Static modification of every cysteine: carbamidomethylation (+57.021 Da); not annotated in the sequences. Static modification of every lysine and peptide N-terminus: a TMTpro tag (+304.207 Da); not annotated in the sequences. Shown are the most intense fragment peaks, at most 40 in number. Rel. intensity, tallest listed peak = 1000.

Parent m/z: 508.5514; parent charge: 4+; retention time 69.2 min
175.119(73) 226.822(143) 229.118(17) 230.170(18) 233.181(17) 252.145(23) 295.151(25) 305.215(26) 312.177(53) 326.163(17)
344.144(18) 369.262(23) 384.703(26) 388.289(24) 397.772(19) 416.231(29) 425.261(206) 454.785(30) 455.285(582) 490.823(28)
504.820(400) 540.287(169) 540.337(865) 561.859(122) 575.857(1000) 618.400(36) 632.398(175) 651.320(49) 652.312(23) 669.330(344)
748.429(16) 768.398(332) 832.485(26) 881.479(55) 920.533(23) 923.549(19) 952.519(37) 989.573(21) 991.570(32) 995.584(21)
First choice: KGDVAAIVEDLHR
Est. probability: 99%
Modifications: only the fixed ones
Calculated mass: 2030.1770 Da
Precursor mass error: -0.2 ppm
Intensity explained: 88%
Cleavages seen: 12 of 12
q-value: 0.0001
Protein match: N-acetylmuramoyl-L-alanine amidase (amiC, Q6MJS0)
Location: 155-167
Organism: Bdellovibrio bacteriovorus
Neutral mass: 2030.176 Da
Residues the ladder does not order: none
Ions assigned:
- 175.12: y1+
- 229.12: internal-VE
- 295.15: y2-NH3+
- 305.22: intact tag
- 312.18: y2+
- 326.16: y5-H2O++
- 344.14: internal-VED
- 369.26: b1++
- 384.70: y6++
- 397.77: b2++
- 425.26: y3+
- 455.29: b3++
- 504.82: b4++
- 540.29: y4+
- 540.34: b5++
- 575.86: b6++
- 632.40: b7++
- 651.32: y5-H2O+
- 669.33: y5+
- 768.40: y6+
- 881.48: y7+
- 920.53: b12-NH3++
- 952.52: y8+

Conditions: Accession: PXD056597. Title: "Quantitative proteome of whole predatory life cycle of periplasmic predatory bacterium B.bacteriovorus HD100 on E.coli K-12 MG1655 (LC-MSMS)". Species: Bdellovibrio bacteriovorus HD100. Cleavage enzyme: trypsin. Source instrument: Orbitrap Fusion Lumos.